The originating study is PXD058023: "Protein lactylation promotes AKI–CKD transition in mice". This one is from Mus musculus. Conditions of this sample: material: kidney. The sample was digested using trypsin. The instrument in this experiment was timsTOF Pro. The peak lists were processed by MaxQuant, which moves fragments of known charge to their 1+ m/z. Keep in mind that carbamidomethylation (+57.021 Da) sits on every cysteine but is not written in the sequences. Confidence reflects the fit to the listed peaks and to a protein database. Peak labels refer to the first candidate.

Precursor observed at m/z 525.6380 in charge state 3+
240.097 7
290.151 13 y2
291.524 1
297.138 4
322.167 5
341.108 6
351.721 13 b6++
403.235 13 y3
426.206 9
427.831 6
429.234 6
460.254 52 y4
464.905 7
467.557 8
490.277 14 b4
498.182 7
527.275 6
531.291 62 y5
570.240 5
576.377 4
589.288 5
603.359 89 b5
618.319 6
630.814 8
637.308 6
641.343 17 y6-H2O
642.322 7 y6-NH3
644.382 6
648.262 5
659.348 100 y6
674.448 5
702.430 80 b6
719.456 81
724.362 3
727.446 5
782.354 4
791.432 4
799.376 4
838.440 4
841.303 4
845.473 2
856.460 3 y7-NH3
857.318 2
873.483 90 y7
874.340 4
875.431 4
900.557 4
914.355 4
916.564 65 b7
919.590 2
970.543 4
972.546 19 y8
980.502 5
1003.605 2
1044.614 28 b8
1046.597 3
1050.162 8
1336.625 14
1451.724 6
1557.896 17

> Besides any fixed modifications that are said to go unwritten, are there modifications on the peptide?
Yes. Modification list: hydroxyisobutyrylation on K7.

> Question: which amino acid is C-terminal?
That is arginine (R).

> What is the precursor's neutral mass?
Result 1573.892 Da; calc: (m/z − 1.00728) × 3.

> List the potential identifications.
RYIGIVK(+86.04)QAGLDR (90%)

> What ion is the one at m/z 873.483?
That peak, m/z 873.483, is y7: the last 7 residues (KQAGLDR), charge 1+.

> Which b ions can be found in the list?
b4, b5, b6, b7 and b8.

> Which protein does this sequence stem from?
Heterogeneous nuclear ribonucleoprotein F (Hnrnpf, Q9Z2X1), residues 218 to 230.

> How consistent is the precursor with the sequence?
From the calculated m/z, 525.6386, an error of -1.2 ppm follows.